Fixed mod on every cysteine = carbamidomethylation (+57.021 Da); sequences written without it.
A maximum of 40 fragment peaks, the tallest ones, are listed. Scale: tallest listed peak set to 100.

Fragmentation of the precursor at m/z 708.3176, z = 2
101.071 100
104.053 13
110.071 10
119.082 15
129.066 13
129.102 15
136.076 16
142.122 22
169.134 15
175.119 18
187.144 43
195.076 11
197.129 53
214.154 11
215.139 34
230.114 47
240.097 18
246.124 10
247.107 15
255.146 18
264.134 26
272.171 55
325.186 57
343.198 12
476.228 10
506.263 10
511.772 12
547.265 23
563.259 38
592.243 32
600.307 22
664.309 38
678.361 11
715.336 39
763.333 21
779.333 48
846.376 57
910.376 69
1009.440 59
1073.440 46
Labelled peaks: immonium Q 101.071, immonium M 104.053, immonium Y 136.076, y1 175.119, a2 187.144, b2-H2O 197.129, b2 215.139, internal-TQ 230.114, y2-NH3 255.146, y2 272.171, b3-H2O 325.186, b3 343.198, y4 476.228, b4 506.263, y5 563.259, y10-H2O(2+) 592.243, y6-CH4SO 600.307, y6 664.309, y7-CH4SO 715.336, y7 779.333, y8-CH4SO 846.376, y8 910.376, y9-CH4SO 1009.440, y9 1073.440
Hits:
- LTQYMDTSGM[Oxidation]PR 99%
Modified residues: oxidation on M10
Theoretical neutral mass: 1414.6221 Da
Matched intensity: 79%
Precursor neutral mass: 1414.621 Da
Order taken from the database: L1-T2, G9-M10

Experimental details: Origin (species): Salmo salar. Experimental condition: material: blood serum. Proteins were digested with trypsin. Note that the data were acquired on Q Exactive with HCD fragmentation.